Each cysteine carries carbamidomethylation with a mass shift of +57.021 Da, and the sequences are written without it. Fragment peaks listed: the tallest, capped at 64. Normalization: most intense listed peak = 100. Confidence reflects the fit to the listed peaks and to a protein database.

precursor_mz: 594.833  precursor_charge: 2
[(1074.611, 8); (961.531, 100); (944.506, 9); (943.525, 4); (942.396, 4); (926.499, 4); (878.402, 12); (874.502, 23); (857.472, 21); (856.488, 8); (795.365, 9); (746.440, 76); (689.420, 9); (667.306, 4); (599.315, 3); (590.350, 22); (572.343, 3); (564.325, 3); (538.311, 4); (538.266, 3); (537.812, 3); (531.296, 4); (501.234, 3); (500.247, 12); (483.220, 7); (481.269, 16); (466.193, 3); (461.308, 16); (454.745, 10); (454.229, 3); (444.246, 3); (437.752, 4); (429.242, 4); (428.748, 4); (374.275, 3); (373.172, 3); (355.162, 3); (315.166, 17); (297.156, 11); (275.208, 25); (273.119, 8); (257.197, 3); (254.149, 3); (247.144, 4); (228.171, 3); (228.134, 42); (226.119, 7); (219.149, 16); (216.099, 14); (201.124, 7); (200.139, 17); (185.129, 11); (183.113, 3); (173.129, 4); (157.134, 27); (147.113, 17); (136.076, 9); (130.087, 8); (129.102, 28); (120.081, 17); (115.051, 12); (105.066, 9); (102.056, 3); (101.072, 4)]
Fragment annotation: 101.07 (immonium Q), 102.06 (immonium E), 115.05 (b1), 129.10 (y1-H2O), 130.09 (y1-NH3), 147.11 (y1), 173.13 (internal-IS-CO), 183.11 (internal-IS-H2O), 200.14 (a2), 201.12 (internal-IS), 216.10 (internal-SQ), 228.13 (b2), 228.17 (internal-VK), 257.20 (y2-H2O), 273.12 (internal-SQG), 275.21 (y2), 297.16 (b3-H2O), 315.17 (b3), 373.17 (internal-GVES), 374.28 (y3), 428.75 (y8-H2O(2+)), 429.24 (y8-NH3(2+)), 437.75 (y8(2+)), 444.25 (internal-ESVK), 461.31 (y4), 481.27 (y9(2+)), 483.22 (b5-NH3), 500.25 (b5), 537.81 (y10(2+)), 572.34 (y5-H2O), 590.35 (y5), 599.32 (b6), 689.42 (y6), 746.44 (y7), 856.49 (y8-H2O), 857.47 (y8-NH3), 874.50 (y8), 943.53 (y9-H2O), 944.51 (y9-NH3), 961.53 (y9), 1074.61 (y10)
Rank 1: (+43.01)-AISQGVESVKK - 0.80

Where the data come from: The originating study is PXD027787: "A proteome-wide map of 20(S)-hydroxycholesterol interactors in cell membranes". Sample from Mus musculus. Experimental condition: strain: NIH3T3; material: cell lysate; extract: biotinylated 20(S)-hydroxycholesterol probe pulldown. Proteins were subjected to digestion with trypsin. The data were collected using HCD fragmentation.